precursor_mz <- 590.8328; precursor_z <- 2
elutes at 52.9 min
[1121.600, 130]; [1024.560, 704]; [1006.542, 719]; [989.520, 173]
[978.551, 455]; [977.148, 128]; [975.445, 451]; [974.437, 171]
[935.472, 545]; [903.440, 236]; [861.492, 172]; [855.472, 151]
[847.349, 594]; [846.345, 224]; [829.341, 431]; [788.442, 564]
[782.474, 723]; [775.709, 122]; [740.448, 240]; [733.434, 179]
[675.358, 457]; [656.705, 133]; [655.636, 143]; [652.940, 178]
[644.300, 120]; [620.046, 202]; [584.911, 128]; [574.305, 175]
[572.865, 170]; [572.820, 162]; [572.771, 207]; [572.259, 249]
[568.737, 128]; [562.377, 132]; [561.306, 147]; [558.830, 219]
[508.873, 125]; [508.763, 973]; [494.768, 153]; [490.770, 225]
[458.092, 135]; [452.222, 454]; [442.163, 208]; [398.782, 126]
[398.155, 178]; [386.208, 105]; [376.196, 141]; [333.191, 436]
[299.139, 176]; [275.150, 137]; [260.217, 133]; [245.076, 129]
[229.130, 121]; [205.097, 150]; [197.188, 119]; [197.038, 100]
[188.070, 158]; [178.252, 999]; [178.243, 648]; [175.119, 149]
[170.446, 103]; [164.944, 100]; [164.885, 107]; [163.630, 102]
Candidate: RYQLNLFAR, confident, 99%
Modified residues: none; Error: -0.2 ppm; Share of listed intensity explained: 25%; Cleavages seen: 7 of 8; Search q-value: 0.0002; Precursor neutral mass: 1179.651 Da; Order not shown by the fragments: F7-A8
Peak identities: 175.119 = y1, 229.130 = y2-NH3, 376.196 = y3-NH3, 386.208 = b6-NH3++, 494.768 = b8-H2O++, 561.306 = b4, 675.358 = b5, 733.434 = y6, 788.442 = b6, 861.492 = y7, 978.551 = a8, 989.520 = b8-NH3, 1006.542 = b8, 1024.560 = y8

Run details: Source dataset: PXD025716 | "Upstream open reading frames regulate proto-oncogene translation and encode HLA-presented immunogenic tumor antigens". Species of origin: Homo sapiens. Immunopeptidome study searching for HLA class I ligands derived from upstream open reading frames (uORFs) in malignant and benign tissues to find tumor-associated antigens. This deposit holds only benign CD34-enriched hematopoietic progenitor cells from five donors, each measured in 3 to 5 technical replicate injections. HLA class I immunoaffinity purification with pan-HLA antibody W6/32 from CD34-enriched progenitor cells; peptides separated on 25 cm PepMap nano-LC column, 90 min gradient, Orbitrap Fusion Lumos, data-dependent top-speed CID, m/z 400–650. Conditions of this sample: material: CD34-enriched hematopoietic progenitor cells from mobilized blood; clinical group: benign (no hematological malignancy); extract: HLA class I peptides (W6/32 immunoaffinity); method: nano-LC-MS/MS, Orbitrap Fusion Lumos, CID, positive. These are peptides measured without any protease digest. The data were collected using CID fragmentation.